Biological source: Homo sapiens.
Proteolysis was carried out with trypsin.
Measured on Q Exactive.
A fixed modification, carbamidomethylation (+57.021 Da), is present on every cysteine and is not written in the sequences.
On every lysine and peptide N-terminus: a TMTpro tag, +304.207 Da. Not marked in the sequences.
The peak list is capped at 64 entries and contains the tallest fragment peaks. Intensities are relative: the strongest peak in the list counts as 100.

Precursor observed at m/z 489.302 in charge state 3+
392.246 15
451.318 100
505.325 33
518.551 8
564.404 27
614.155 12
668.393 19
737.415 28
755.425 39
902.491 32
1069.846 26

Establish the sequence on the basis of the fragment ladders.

The precursor sits at m/z 489.302 with charge 3+, so the neutral mass is 1464.884 Da.

b ions, from the N-terminus, starting at a proton (1.007):
b1 392.246: +391.239 = S with the terminal +304.21
b2 505.325: +113.079 = L/I
b3 668.393: +163.068 = Y
b4 755.425: +87.032 = S
b5 902.491: +147.066 = F
MH+ - H2O - last b ion: 545.39 = a gap consistent with K(+304.21) + L/I

Reading, N- to C-terminus: SLYSF<gap 545.39> (unresolved stretches are given as masses). Each L may be isoleucine.

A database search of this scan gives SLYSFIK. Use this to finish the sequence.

545.39: IK(tmtpro), 545.386 by calculation
The peptide's calculated mass is 1464.884 Da.

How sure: 99%
Labelled peaks:
y1: 451.318
b4: 755.425
b2: 505.325
b5: 902.491
b4-18: 737.415
y2: 564.404
b3: 668.393
b1: 392.246